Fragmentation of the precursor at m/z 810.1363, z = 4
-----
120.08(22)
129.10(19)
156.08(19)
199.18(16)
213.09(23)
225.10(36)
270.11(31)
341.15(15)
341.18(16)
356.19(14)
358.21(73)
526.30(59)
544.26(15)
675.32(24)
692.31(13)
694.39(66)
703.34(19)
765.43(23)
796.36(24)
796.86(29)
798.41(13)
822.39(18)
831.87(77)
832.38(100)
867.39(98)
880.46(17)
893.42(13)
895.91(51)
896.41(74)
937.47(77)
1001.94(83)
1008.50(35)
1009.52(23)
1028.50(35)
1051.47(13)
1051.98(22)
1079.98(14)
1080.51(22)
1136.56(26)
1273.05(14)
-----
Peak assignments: y3 +PNK (358.21) | y5 +PA (526.30) | y7 +PA (694.39) | y8 +A (765.43) | y9 +D (880.46) | y10 +G (937.47) | y11 +A (1008.50) | y13 +GA (1136.56) | b2 +SH (225.10) | b9 (692.31) | b17^2 (796.36) | b18^2 +A (831.87) | b19^2 +A (867.39) | b20^2 +G (895.91) | b22^2 +PD (1001.94) | b23^2 +V (1051.47) | b24^2 +G (1079.98) | y1-18 (129.10) | y3-17 (341.18) | internal PD (213.09) | internal GPD (270.11) | b17^2+i (796.86) | b18^2+i (832.38) | b20^2+i (896.41)
Match: SHGGGGPAAAEEEVRDAAAGPDVGAAGDAPAPAPNK
Estimated probability: 90%
Mods: none
Error: +2.4 ppm
Intensity explained: 78%
Protein match: Diacylglycerol O-acyltransferase 1 (DGAT1, O75907)
Taxon: Homo sapiens
Measured neutral mass: 3236.516 Da

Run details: Sampled organism(s): Homo sapiens. Sample details: method: Q Exactive, LC-MS/MS. MS2 fragmentation method: HCD.